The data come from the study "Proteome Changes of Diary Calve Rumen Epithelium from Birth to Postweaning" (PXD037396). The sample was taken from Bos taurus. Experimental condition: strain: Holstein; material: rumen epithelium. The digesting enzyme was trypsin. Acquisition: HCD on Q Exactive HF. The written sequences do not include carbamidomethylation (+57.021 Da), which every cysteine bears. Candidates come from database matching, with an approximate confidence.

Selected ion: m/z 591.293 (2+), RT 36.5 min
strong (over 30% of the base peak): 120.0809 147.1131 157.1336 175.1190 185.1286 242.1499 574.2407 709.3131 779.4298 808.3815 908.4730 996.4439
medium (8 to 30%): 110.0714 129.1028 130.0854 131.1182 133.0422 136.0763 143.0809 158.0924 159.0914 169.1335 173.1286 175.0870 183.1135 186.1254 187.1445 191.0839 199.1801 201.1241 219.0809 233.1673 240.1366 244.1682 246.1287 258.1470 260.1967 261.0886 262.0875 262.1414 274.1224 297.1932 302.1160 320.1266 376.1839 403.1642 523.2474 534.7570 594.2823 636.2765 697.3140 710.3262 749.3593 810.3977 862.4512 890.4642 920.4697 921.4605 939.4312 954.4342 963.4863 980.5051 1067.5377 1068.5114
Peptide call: ALGMVDAFNDK with an M+1 precursor
Posterior probability: 90%
Runners-up: LCEGFSEVLK (5%)
The fragments do not clearly separate these candidates.
Modified residues: none | Calculated monoisotopic mass: 1179.5594 Da | Backbone bonds with an ion: 9 of 10 | Measured neutral mass: 1180.571 Da (M+1 peak) | Order taken from the database: A1-L2
Peaks accounted for for the leading candidate: imm F = 120.08, y(1)-H2O = 129.10, y(1)-NH3 = 130.09, y(1) = 147.11, a(2) = 157.13, b(2) = 185.13, b(3) = 242.15, y(2) = 262.14, y(3) = 376.18, internal-GMVD = 403.16, y(4) = 523.25, y(5) = 594.28, y(6) = 709.31, y(7) = 808.38, y(8) = 939.43, y(9) = 996.44